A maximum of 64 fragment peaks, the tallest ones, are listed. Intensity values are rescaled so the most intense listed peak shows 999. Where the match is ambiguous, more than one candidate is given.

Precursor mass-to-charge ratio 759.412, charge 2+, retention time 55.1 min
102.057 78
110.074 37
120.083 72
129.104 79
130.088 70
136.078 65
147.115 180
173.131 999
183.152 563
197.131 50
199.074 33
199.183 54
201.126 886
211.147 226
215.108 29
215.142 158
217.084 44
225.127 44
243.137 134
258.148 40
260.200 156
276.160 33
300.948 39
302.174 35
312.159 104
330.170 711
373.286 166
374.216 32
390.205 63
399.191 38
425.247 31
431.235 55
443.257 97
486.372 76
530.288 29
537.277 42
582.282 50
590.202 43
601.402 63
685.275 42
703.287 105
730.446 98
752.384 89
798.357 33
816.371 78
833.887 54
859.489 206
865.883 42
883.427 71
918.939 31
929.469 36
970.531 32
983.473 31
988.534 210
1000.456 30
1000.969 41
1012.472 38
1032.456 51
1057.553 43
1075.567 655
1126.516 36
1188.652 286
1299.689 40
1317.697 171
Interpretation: SLELSEEEDIILK
Match confidence: near certain
Alternative assignments: none in contention
Calculated mass: 1516.7872 Da
Share of listed intensity explained: 72%
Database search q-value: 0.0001
Taxon: Brochothrix thermosphacta
Neutral mass: 1516.809 Da
Identified fragments: 173.131: a_2, 201.126: b_2, 330.170: b_3, 1075.567: y_9, 1188.652: y_10, 988.534: y_8, 859.489: y_7, 147.115: y_1, 1317.697: y_11, 373.286: y_3, 215.142: int. LE-CO, 260.200: y_2, 243.137: int. LE, 312.159: b_3-H2O, 730.446: y_6, 443.257: b_4, 129.104: y_1-H2O, 102.057: imm E, 486.372: y_4, 130.088: y_1-NH3, 601.402: y_5, 1032.456: b_9, 225.127: int. LE-H2O, 217.084: int. SE, 1057.553: y_9-H2O, 1299.689: y_11-H2O, 302.174: a_3, 199.074: int. SE-H2O, 970.531: y_8-H2O, 425.247: b_4-H2O, 530.288: b_5
Probably mixed in: FGSTNEMGIFEMR (2+, m/z 759.85): 582.282: y_4, 752.384: y_6, 883.427: y_7, 1012.472: y_8, 1126.516: y_9

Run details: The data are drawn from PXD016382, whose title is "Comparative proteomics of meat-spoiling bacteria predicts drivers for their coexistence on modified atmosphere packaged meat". Sample conditions: material: bacterial cells; medium: meat simulation medium; time: exponential growth phase. Proteolysis was carried out with trypsin. Fragment spectra were generated by HCD and measured on Q Exactive HF-X.